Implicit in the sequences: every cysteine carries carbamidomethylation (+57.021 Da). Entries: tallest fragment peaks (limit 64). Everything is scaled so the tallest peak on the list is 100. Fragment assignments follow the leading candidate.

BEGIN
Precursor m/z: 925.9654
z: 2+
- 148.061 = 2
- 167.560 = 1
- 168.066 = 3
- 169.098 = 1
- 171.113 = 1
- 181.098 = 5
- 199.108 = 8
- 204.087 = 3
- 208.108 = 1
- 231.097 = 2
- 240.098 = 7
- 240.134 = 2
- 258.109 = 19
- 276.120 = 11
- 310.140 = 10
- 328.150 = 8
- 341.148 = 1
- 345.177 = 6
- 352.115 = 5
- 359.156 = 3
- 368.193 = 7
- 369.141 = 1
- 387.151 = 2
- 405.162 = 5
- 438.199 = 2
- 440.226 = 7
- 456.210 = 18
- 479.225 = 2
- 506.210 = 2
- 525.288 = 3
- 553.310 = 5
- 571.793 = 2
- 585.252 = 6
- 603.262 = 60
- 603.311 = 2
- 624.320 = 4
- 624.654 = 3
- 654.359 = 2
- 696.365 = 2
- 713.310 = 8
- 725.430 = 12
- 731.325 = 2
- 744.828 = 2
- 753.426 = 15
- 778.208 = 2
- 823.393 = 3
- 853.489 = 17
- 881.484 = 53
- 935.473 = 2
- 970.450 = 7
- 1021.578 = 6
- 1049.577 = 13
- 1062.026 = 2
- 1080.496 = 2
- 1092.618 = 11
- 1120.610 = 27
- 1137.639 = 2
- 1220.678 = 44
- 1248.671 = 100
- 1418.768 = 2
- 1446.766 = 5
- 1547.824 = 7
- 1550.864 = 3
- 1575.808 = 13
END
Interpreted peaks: b12 1248.67; y5 603.26; b8 881.48; a12 1220.68; b11 1120.61; y2-H2O 258.11; int. QPTE 456.21; a8 853.49; b7 753.43; b10 1049.58; b15 1575.81; a7 725.43; y2 276.12; a11 1092.62; int. PTE-H2O 310.14; y6-H2O 713.31; int. PT 199.11; int. PTE 328.15; y9 970.45; int. QPAA 368.19; a15 1547.82; b4 440.23; y5-H2O 585.25; a10 1021.58; y3 405.16; b14 1446.77; int. PT-H2O 181.10; b5 553.31; int. TEQ 359.16; b10 2+ 525.29; y4 506.21; a14 1418.77; b6 654.36; y3-H2O 387.15; y6 731.33; y10-H2O 1080.50; y1 148.06; int. TE 231.10; int. PAA 240.13; int. TEQ-H2O 341.15; int. PA 169.10; int. PT-CO 171.11
Hits:
1. RGPEITVQPAAQPTEQE, firm
Chemical formula: C78H127N23O29 | Calculated mass: 1849.9170 Da | Error: -0.4 ppm | Share of listed intensity explained: 90% | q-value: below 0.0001 | Protein: Vascular endothelial growth factor receptor 2 (Kdr, P35918) | Residues: 547-563 | Taxon: Mus musculus

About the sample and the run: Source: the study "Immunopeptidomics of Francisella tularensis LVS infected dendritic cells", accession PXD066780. The study identifies MHC class II peptides from Francisella tularensis presented by mouse bone marrow-derived dendritic cells infected with the LVS strain or its dsbA deletion mutant, with lipopolysaccharide-stimulated uninfected cells as controls. It also compares the proteomes of in vitro cultured LVS and LVS dsbA mutant bacteria by label-free quantitation. The peptides under study were measured in the absence of a protease digestion step. For these measurements the instrument was Q Exactive.